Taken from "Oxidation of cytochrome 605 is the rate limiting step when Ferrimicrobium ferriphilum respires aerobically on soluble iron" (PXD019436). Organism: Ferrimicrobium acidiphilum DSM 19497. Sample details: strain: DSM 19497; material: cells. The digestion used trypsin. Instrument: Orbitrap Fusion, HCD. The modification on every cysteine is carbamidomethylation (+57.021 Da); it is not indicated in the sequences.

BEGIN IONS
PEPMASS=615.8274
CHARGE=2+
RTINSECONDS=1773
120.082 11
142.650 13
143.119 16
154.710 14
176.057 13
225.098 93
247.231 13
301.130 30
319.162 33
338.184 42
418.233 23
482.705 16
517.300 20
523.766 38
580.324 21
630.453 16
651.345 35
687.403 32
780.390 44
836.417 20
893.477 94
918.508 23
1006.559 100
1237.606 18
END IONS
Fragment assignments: 225.098 -> b2, 338.184 -> b3, 651.345 -> y5, 780.390 -> y6, 893.477 -> y7, 1006.559 -> y8
What it could be:
- SHLLEYLAQ(deam)R, 0.80